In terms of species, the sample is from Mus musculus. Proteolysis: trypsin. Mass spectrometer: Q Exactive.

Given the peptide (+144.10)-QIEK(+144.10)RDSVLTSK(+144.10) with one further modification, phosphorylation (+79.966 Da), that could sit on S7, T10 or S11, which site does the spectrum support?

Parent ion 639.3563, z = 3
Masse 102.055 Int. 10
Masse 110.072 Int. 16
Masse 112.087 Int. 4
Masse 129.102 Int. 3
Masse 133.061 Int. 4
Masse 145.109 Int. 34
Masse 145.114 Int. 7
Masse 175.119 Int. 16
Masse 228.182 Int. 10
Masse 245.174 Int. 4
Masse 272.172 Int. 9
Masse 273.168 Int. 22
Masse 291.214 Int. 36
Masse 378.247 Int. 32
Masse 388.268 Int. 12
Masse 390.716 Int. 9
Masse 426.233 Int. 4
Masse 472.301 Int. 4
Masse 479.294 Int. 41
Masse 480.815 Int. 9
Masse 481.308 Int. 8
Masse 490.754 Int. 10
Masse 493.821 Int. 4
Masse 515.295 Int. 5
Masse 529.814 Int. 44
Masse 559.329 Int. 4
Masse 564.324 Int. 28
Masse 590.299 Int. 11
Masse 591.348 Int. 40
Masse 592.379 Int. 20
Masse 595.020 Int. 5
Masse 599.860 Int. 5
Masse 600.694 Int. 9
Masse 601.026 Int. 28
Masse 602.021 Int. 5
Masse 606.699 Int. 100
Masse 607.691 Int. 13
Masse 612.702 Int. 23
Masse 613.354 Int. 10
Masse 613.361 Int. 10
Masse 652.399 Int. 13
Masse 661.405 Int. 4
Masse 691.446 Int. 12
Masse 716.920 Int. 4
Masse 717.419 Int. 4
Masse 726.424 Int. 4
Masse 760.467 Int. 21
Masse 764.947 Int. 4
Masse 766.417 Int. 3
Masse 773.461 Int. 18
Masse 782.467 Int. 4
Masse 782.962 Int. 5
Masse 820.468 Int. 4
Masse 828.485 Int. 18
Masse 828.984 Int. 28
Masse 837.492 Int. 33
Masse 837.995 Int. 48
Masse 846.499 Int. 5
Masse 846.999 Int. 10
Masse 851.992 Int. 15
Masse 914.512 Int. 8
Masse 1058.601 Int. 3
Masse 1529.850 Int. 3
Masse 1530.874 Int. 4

The site that agrees with y3 at 479.294, y4 at 592.379 and y5 at 691.446 is S7 and not T10. Ion evidence (y2 at 378.247, y3 at 479.294 and y4 at 592.379) fits S7, not S11. So it is S7: (+144.10)-QIEK(+144.10)RDS(+79.97)VLTSK(+144.10).

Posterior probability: 99%
Ion assignments: y1 (291.21) | y2 (378.25) | y3 (479.29) | y4 (592.38) | y5 (691.45) | b1 (273.17) | b3 (515.30) | b5^2 (472.30) | b6^2 (529.81) | y6-H3PO4 (760.47) | y9-H3PO4^2 (652.40) | y10-H3PO4^2 (716.92) | y11-H3PO4^2 (773.46) | b7-H3PO4^2 (564.32) | a1 (245.17) | prec-H3PO4^3 (606.70) | imm E (102.06) | imm R-NH3 (112.09) | cleaved tag (145.11) | y10-H3PO4^2 isotope (717.42)